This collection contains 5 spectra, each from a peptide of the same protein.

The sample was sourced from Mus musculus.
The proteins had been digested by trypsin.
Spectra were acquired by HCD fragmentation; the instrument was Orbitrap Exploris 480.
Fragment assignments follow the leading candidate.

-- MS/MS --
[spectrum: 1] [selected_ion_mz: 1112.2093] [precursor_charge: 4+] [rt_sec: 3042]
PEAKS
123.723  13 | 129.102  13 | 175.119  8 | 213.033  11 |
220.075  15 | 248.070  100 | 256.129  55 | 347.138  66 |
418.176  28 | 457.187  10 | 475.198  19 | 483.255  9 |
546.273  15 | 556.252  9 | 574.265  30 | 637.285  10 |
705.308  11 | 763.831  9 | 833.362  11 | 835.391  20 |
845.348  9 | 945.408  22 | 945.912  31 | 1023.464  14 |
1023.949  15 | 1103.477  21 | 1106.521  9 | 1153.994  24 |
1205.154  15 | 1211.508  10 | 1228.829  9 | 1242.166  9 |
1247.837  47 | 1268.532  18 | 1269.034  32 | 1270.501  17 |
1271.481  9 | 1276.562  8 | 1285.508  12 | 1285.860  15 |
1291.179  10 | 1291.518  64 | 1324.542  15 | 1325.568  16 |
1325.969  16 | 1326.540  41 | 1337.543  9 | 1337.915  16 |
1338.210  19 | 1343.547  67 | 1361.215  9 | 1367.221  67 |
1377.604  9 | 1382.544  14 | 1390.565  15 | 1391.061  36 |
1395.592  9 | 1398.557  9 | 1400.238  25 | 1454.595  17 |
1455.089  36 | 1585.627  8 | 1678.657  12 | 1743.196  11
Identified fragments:
* 175.119 = y1
* 220.075 = a2
* 248.070 = b2
* 347.138 = b3
* 418.176 = b4
* 457.187 = b5-H2O
* 475.198 = b5
* 546.273 = a6
* 556.252 = b6-H2O
* 574.265 = b6
* 705.308 = b7
* 763.831 = y12++
* 833.362 = b9
* 835.391 = y7
* 845.348 = y13++
* 945.408 = y15++
* 945.912 = y15++ isotope
* 1023.464 = y17++
* 1103.477 = y18++
* 1153.994 = y19++
* 1205.154 = y31+++
* 1211.508 = y20++
* 1228.829 = y32+++
* 1247.837 = y33+++
* 1269.034 = y21++
* 1276.562 = b13
* 1291.518 = y34+++
* 1324.542 = y35+++
* 1326.540 = y22++
* 1343.547 = y36+++
* 1367.221 = y37+++
* 1377.604 = b14
* 1382.544 = y23-NH3++
* 1391.061 = y23++
* 1398.557 = y11
* 1400.238 = y38+++
* 1455.089 = y25++
* 1585.627 = y27++
* 1678.657 = y29++
* 1743.196 = y30++
Top candidate: SC(cam)VAGVMGAKEGETC(cam)GAEDN(deam)DTC(cam)GVSLYKQC(cam)C(cam)DC(cam)C(cam)GLGLR, 0.90

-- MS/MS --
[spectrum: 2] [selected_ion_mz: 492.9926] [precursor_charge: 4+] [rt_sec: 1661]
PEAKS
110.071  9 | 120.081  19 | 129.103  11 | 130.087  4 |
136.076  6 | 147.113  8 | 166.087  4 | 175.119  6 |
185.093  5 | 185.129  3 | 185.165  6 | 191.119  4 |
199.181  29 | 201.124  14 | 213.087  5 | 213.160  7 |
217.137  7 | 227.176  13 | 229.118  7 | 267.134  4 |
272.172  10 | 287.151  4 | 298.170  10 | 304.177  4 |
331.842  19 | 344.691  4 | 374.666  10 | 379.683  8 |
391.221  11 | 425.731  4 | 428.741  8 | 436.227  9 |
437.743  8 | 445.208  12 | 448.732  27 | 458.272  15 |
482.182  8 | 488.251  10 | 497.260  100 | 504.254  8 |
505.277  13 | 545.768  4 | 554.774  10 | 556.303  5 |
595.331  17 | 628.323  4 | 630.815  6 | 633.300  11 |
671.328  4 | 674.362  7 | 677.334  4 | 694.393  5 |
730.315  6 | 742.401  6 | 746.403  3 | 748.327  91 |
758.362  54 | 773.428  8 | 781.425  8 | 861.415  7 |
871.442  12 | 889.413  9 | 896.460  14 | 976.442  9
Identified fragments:
* 110.071 = imm(H)
* 120.081 = imm(F)
* 175.119 = y1
* 185.093 = internal DP-CO
* 201.124 = internal DI-CO
* 213.087 = internal DP
* 229.118 = internal DI
* 272.172 = y2
* 287.151 = b2-NH3
* 298.170 = y5++
* 304.177 = b2
* 331.842 = y9+++
* 374.666 = b6++
* 391.221 = y7++
* 448.732 = y8++
* 458.272 = y4
* 488.251 = y9-H2O++
* 497.260 = y9++
* 504.254 = b4
* 545.768 = y10-H2O++
* 554.774 = y10++
* 595.331 = y5
* 633.300 = b5
* 694.393 = y6
* 730.315 = b6-H2O
* 748.327 = b6
* 781.425 = y7
* 861.415 = b7
* 889.413 = b16-NH3++
* 896.460 = y8
* 976.442 = b8
Top candidate: FRAEEDIDPN(deam)SVHSVPR, 0.99

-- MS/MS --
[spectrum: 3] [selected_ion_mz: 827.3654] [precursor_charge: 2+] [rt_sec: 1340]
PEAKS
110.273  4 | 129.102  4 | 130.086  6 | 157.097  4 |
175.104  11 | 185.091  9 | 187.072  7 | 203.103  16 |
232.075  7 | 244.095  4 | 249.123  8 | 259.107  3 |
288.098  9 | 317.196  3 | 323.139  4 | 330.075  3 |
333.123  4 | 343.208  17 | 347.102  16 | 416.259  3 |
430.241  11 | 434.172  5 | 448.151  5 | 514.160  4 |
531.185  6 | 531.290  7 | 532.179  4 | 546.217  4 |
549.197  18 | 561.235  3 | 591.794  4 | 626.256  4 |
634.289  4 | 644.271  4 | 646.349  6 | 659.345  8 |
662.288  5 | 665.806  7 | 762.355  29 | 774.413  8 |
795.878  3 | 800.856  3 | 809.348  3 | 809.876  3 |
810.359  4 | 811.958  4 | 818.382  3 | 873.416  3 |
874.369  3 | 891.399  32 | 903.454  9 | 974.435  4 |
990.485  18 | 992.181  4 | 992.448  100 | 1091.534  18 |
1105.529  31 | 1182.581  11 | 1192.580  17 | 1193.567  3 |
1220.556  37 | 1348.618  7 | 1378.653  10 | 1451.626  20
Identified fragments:
* 185.091 = b2-H2O
* 203.103 = b2
* 232.075 = internal CQ
* 244.095 = internal QD
* 288.098 = b3-H2O
* 333.123 = internal TCQ
* 343.208 = y3
* 347.102 = internal CQD
* 430.241 = y4
* 434.172 = b4
* 448.151 = internal TCQD
* 531.185 = b5-H2O
* 531.290 = y5
* 549.197 = b5
* 634.289 = a6
* 644.271 = b6-H2O
* 659.345 = y6
* 662.288 = b6
* 665.806 = y12-H2O++
* 762.355 = y7
* 874.369 = b8-H2O
* 891.399 = y8
* 974.435 = y9-H2O
* 992.448 = y9
* 1105.529 = y10
* 1220.556 = y11
* 1348.618 = y12
* 1451.626 = y13
Top candidate: TTCQDITECQTSPAR, 0.99

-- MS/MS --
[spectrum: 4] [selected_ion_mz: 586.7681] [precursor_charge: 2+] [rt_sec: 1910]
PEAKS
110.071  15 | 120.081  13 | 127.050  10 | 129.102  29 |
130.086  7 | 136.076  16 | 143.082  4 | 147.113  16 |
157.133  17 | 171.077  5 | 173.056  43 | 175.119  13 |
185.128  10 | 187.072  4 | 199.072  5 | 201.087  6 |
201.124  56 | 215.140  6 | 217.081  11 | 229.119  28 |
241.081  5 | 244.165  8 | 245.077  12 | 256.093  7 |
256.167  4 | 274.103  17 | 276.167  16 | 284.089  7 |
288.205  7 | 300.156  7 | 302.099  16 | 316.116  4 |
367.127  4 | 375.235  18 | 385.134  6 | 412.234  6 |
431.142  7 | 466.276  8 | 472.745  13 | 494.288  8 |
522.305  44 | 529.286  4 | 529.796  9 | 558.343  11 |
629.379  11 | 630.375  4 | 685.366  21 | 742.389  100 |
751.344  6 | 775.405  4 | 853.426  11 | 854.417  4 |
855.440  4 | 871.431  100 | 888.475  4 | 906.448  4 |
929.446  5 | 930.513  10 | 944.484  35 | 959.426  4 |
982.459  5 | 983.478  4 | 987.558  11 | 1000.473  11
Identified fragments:
* 120.081 = imm(F)
* 136.076 = imm(Y)
* 173.056 = b2
* 175.119 = y1
* 187.072 = internal EG
* 201.124 = internal VT
* 217.081 = internal N(deam)E-CO
* 245.077 = internal N(deam)E
* 274.103 = a3
* 276.167 = y2
* 284.089 = b3-H2O
* 302.099 = b3
* 316.116 = internal EEG
* 375.235 = y3
* 431.142 = b4
* 522.305 = y4
* 685.366 = y5
* 742.389 = y6
* 853.426 = y7-H2O
* 871.431 = y7
* 982.459 = y8-H2O
* 1000.473 = y8
Top candidate: GN(deam)EEGYFVTR, 0.98

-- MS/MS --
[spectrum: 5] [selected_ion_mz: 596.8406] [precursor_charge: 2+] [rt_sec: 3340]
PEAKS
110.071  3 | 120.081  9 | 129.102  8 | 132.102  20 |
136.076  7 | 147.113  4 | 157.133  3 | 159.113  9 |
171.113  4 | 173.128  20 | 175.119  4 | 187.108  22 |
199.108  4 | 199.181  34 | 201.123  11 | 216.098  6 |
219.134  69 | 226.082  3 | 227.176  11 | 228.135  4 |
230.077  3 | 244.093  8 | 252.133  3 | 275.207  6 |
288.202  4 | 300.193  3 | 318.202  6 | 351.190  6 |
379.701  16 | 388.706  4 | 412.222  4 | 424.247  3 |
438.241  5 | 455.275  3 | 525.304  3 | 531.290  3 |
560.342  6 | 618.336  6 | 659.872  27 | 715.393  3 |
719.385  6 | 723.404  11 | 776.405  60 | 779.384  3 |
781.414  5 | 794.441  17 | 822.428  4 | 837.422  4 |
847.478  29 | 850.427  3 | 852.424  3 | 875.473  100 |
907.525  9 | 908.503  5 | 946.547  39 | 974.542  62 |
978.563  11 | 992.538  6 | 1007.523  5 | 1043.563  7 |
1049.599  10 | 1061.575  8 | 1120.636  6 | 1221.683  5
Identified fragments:
* 132.102 = y1
* 136.076 = imm(Y)
* 159.113 = internal VS-CO
* 187.108 = internal VS
* 201.123 = y2-H2O
* 219.134 = y2
* 228.135 = internal LN
* 300.193 = y3-H2O
* 318.202 = y3
* 351.190 = b6-H2O++
* 379.701 = b7-H2O++
* 388.706 = b7++
* 438.241 = b8++
* 455.275 = b4
* 531.290 = b10++
* 618.336 = b5
* 719.385 = b6
* 776.405 = b7
* 847.478 = a8
* 875.473 = b8
* 946.547 = a9
* 974.542 = b9
* 1043.563 = b10-H2O
* 1061.575 = b10
Top candidate: RLNAYTGVVSL, 0.99

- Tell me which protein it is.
  Fibulin-2 (Fbln2, P37889).

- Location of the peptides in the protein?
  FRAEEDIDPNSVHSVPR (405-421), SCVAGVMGAKEGETCGAEDNDTCGVSLYKQCCDCCGLGLR (478-517), TTCQDITECQTSPAR (1108-1122), GNEEGYFVTR (1161-1170), RLNAYTGVVSL (1171-1181).

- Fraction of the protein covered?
  Covered residues: 93/1221 (8%).